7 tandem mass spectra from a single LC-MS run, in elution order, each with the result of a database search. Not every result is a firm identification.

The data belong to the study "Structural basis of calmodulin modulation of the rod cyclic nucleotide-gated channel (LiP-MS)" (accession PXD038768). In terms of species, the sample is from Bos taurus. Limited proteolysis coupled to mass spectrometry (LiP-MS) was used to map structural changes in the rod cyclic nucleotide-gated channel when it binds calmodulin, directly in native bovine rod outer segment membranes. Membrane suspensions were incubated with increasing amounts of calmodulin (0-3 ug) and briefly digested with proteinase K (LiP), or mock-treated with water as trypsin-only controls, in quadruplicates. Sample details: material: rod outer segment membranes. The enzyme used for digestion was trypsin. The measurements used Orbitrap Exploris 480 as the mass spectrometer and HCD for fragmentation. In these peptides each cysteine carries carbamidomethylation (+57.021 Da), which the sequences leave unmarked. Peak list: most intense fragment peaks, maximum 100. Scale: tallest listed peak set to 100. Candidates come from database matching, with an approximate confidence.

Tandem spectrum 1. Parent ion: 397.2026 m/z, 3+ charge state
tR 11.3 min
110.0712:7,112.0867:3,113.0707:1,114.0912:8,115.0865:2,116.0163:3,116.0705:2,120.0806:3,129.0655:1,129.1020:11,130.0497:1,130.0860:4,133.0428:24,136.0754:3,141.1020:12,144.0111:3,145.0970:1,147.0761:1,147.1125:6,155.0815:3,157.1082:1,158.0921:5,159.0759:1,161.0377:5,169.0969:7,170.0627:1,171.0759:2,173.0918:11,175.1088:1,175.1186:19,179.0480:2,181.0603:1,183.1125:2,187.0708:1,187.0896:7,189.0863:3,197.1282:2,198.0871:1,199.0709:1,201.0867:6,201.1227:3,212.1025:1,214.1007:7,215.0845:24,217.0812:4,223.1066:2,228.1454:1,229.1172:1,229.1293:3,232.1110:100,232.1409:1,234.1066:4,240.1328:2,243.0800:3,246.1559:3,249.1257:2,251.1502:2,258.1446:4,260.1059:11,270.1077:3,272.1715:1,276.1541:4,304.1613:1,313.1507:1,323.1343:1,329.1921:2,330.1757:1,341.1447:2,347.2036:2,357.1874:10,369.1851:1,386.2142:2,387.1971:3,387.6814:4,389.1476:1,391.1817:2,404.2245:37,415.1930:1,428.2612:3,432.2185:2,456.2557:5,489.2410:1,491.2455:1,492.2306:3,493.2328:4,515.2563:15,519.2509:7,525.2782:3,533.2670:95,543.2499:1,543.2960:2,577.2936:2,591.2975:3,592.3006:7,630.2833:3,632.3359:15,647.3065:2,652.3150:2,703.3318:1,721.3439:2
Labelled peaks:
| m/z | ion |
|---|---|
| 175.1186 | y1 +R |
| 304.1613 | y2 +E |
| 432.2185 | y3 +Q |
| 519.2509 | y4 +S |
| 647.3065 | y5 +Q |
| 228.1454 | b2 +RA |
| 357.1874 | b3 +E |
| 456.2557 | b4 +V |
| 157.1082 | y1-H2O |
| 158.0921 | y1-NH3 |
| 415.1930 | y3-NH3 |
| 630.2833 | y5-NH3 |
| 525.2782 | b5-H2O |
| 329.1921 | a3 |
| 428.2612 | a4 |
| 112.0867 | imm. R-NH3 |
Best candidate: RAEVSQSQER
Confidence: 90%
Formula: C46H80N18O19
Cleavages seen: 8 of 9
Source protein: Microtubule associated protein 6 (MAP6, E1B919)

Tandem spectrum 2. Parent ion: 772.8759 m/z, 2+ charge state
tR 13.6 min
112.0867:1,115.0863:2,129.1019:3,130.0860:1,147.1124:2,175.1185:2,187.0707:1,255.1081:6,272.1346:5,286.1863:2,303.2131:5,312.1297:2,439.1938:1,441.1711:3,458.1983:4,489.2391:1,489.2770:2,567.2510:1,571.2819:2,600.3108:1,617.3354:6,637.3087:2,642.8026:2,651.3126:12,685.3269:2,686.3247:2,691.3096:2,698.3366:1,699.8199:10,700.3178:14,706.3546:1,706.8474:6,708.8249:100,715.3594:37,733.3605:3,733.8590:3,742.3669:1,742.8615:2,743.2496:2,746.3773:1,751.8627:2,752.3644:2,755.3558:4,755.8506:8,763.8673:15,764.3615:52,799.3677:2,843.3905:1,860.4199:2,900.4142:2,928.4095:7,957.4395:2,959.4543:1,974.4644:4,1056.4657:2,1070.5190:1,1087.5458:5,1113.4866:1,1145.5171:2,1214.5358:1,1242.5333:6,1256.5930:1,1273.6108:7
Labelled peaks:
| m/z | ion |
|---|---|
| 147.1124 | y1 +K |
| 303.2131 | y2 +R |
| 489.2770 | y4 +GE |
| 617.3354 | y5 +Q |
| 746.3773 | y6 +E |
| 860.4199 | y7 +N |
| 974.4644 | y8 +N |
| 1087.5458 | y9 +L |
| 1273.6108 | y11 +GE |
| 637.3087 | y11(2+) |
| 715.3594 | y12(2+) +R |
| 272.1346 | b2 +DR |
| 458.1983 | b4 +GE |
| 571.2819 | b5 +L |
| 685.3269 | b6 +N |
| 799.3677 | b7 +N |
| 928.4095 | b8 +E |
| 1056.4657 | b9 +Q |
| 1113.4866 | b10 +G |
| 1242.5333 | b11 +E |
| 699.8199 | b12(2+) +R |
| 129.1019 | y1-H2O |
| 130.0860 | y1-NH3 |
| 286.1863 | y2-NH3 |
| 600.3108 | y5-NH3 |
| 843.3905 | y7-NH3 |
| 957.4395 | y8-NH3 |
| 1070.5190 | y9-NH3 |
| 1256.5930 | y11-NH3 |
| 706.3546 | y12-H2O(2+) |
| 706.8474 | y12-NH3(2+) |
| 255.1081 | b2-NH3 |
| 312.1297 | b3-NH3 |
| 441.1711 | b4-NH3 |
| 691.3096 | b12-NH3(2+) |
| 900.4142 | a8 |
| 1214.5358 | a11 |
| 763.8673 | p-H2O(2+) |
| 764.3615 | p-NH3(2+) |
| 187.0707 | int. GE |
| 112.0867 | imm. R-NH3 |
| 700.3178 | b12(2+) M+1 |
Best candidate: DRGELNNEQGERK
Confidence: 99%
Formula: C60H101N23O25
Cleavages seen: 11 of 12
Source protein: Sodium/potassium-transporting ATPase subunit beta (ATP1B1, G3MWR4)
Location: 135-147

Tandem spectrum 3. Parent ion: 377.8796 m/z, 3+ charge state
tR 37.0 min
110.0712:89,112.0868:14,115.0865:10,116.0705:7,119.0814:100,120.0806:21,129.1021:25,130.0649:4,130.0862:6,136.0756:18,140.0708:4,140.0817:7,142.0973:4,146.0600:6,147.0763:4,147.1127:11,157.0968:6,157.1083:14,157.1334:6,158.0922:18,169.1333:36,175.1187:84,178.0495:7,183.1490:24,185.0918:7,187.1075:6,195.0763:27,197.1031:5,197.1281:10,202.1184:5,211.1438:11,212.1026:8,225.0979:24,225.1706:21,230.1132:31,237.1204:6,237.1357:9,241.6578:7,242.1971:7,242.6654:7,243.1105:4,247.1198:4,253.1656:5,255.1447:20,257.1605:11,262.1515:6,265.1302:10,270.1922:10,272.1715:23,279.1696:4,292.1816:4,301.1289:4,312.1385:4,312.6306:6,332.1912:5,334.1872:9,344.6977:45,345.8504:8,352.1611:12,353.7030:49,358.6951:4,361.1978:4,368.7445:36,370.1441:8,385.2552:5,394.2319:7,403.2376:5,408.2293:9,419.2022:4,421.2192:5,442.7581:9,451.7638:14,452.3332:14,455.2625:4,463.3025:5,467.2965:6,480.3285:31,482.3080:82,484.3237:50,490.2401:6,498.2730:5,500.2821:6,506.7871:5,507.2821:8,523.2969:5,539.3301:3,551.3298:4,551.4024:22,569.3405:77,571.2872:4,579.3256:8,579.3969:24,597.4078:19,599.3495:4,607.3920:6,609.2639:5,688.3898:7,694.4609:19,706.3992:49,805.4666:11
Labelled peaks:
| m/z | ion |
|---|---|
| 175.1187 | y1 +R |
| 272.1715 | y2 +P |
| 385.2552 | y3 +L |
| 482.3080 | y4 +P |
| 241.6578 | y4(2+) |
| 569.3405 | y5 +S |
| 706.3992 | y6 +H |
| 353.7030 | y6(2+) |
| 805.4666 | y7 +V |
| 403.2376 | y7(2+) |
| 451.7638 | y8(2+) +P |
| 230.1132 | b2 +TQ |
| 157.1083 | y1-H2O |
| 158.0922 | y1-NH3 |
| 255.1447 | y2-NH3 |
| 551.3298 | y5-H2O |
| 688.3898 | y6-H2O |
| 344.6977 | y6-H2O(2+) |
| 394.2319 | y7-H2O(2+) |
| 442.7581 | y8-H2O(2+) |
| 506.7871 | y9-H2O(2+) |
| 507.2821 | y9-NH3(2+) |
| 212.1026 | b2-H2O |
| 202.1184 | a2 |
| 157.0968 | int. SP-CO |
| 169.1333 | int. PV-CO |
| 183.1490 | int. PL-CO |
| 185.0918 | int. SP |
| 197.1031 | int. HS-CO |
| 197.1281 | int. PV |
| 211.1438 | int. PL |
| 225.0979 | int. HS |
| 237.1357 | int. VH |
| 334.1872 | int. PVH |
| 421.2192 | int. PVHS |
| 110.0712 | imm. H |
| 112.0868 | imm. R-NH3 |
Best candidate: TQPVHSPLPR
Confidence: 99%
Formula: C50H82N16O14
Cleavages seen: 8 of 9
Source protein: Neural cell adhesion molecule homolog (Q7M2T3)
Location: 48-57

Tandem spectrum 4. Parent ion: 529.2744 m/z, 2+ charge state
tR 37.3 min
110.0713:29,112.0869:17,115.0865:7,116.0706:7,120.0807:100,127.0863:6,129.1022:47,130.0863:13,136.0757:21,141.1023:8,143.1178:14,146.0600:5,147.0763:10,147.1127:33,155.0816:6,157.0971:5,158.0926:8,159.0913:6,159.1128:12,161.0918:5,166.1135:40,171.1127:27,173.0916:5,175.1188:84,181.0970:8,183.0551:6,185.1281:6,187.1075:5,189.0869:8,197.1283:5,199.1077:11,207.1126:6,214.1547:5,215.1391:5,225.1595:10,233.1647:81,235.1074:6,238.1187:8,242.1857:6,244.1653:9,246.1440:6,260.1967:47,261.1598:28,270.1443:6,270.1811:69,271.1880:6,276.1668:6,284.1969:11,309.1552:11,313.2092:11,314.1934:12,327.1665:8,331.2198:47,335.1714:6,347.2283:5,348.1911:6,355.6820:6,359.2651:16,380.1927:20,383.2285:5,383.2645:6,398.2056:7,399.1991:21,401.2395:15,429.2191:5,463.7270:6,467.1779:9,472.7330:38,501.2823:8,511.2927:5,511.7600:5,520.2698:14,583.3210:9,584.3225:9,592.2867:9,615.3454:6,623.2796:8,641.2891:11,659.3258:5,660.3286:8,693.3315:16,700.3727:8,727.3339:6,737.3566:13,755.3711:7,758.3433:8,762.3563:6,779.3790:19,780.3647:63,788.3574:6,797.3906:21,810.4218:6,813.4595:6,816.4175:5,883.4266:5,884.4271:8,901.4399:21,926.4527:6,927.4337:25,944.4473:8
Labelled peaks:
| m/z | ion |
|---|---|
| 175.1188 | y1 +R |
| 331.2198 | y2 +R |
| 355.6820 | y5(2+) +TYD |
| 797.3906 | y6 +S |
| 399.1991 | y6(2+) |
| 472.7330 | y7(2+) +F |
| 261.1598 | b2 +LF |
| 348.1911 | b3 +S |
| 727.3339 | b6 +TYD |
| 883.4266 | b7 +R |
| 158.0926 | y1-NH3 |
| 313.2092 | y2-H2O |
| 314.1934 | y2-NH3 |
| 429.2191 | y3-NH3 |
| 592.2867 | y4-NH3 |
| 693.3315 | y5-NH3 |
| 779.3790 | y6-H2O |
| 780.3647 | y6-NH3 |
| 926.4527 | y7-H2O |
| 927.4337 | y7-NH3 |
| 463.7270 | y7-H2O(2+) |
| 233.1647 | a2 |
| 520.2698 | p-H2O(2+) |
| 161.0918 | int. ST-CO |
| 189.0869 | int. ST |
| 207.1126 | int. FS-CO |
| 235.1074 | int. FS |
| 467.1779 | int. STYD |
| 112.0869 | imm. R-NH3 |
| 120.0807 | imm. F |
| 136.0757 | imm. Y |
Best candidate: LFSTYDRR
Confidence: 95%
Formula: C47H72N14O14
Cleavages seen: 5 of 7
Source protein: Retinol-binding protein 3 (RBP3, P12661)
Location: 504-511

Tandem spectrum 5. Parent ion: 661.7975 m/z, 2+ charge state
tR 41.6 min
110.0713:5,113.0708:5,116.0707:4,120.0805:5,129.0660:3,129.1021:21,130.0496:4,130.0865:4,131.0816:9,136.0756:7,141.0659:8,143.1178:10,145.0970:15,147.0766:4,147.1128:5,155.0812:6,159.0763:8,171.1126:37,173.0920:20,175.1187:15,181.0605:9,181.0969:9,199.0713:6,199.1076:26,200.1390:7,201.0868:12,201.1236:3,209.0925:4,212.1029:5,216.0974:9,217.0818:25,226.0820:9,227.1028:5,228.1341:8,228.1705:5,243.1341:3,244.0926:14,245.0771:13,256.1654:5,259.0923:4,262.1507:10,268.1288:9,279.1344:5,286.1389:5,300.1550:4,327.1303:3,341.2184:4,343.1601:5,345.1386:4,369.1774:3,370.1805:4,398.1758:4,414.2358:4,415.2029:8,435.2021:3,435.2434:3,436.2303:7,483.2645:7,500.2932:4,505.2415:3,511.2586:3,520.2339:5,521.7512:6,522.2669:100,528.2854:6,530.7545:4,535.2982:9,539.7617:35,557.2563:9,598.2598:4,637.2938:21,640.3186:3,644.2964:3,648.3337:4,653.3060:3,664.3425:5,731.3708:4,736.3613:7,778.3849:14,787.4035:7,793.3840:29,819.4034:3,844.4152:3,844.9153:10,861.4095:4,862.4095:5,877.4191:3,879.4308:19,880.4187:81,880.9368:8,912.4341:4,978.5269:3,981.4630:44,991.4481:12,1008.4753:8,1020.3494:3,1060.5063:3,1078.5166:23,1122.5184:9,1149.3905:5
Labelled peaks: no ion series assigned
Best candidate: unknown

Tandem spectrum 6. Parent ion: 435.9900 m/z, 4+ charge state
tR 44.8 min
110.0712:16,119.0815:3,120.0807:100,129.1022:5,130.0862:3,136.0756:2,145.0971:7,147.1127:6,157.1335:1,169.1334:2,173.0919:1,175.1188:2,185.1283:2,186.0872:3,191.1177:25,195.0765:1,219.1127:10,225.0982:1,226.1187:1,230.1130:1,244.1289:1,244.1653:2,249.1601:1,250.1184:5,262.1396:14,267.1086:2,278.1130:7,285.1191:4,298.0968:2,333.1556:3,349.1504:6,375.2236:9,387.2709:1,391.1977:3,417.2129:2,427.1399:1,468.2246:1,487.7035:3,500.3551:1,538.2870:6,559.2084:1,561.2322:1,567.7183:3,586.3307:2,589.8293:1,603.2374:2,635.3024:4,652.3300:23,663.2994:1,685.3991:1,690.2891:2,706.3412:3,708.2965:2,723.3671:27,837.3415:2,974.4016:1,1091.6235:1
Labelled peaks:
| m/z | ion |
|---|---|
| 147.1127 | y1 +K |
| 244.1653 | y2 +P |
| 1091.6235 | y10 |
| 589.8293 | y11(2+) +S |
| 230.1130 | b2 +TQ |
| 129.1022 | y1-H2O |
| 130.0862 | y1-NH3 |
| 110.0712 | imm. H |
Best candidate: TQPVHSPLPREPSAPK
Confidence: 90%
Formula: C77H125N23O23
Cleavages seen: 5 of 15
Source protein: Neural cell adhesion molecule homolog (Q7M2T3)
Location: 48-63
Probable co-eluting peptide: FANYIDK (2+, m/z 435.72): b2 219.1127, y2 262.1396, b3 333.1556, y3 375.2236, y4 538.2870, y5 652.3300, y6 723.3671

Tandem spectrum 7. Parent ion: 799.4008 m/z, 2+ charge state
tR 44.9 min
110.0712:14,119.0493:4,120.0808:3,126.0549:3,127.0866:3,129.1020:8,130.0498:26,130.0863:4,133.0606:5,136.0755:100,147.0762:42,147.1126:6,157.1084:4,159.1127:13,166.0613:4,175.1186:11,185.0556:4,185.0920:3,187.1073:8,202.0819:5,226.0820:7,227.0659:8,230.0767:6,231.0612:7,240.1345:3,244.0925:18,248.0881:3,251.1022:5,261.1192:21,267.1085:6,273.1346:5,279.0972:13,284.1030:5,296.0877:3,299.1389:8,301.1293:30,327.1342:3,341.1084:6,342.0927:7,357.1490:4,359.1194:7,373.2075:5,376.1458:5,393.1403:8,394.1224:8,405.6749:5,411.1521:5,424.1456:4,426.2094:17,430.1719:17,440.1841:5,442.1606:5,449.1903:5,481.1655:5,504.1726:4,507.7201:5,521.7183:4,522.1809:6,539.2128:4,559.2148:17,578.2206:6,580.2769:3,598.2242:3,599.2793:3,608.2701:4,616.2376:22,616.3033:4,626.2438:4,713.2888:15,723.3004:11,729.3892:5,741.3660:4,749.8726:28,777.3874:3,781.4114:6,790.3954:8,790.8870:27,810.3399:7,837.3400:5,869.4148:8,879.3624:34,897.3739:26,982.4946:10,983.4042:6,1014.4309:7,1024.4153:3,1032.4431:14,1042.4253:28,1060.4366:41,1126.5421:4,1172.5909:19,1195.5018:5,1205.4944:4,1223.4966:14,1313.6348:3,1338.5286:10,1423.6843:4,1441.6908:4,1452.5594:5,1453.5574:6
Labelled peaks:
| m/z | ion |
|---|---|
| 175.1186 | y1 +R |
| 616.3033 | y6 |
| 729.3892 | y7 +L |
| 1172.5909 | y12 |
| 1441.6908 | y15 +GPD |
| 426.2094 | b4 |
| 869.4148 | b9 |
| 982.4946 | b10 +L |
| 1423.6843 | b15 |
| 157.1084 | y1-H2O |
| 599.2793 | y6-NH3 |
| 790.3954 | p-H2O(2+) |
| 790.8870 | p-NH3(2+) |
Best candidate: RGPDATAAELPGSAER
Confidence: 90%
Formula: C65H108N22O25
Cleavages seen: 5 of 15
Source protein: Alpha-2A adrenergic receptor (ADRA2A, Q28838)
Location: 249-264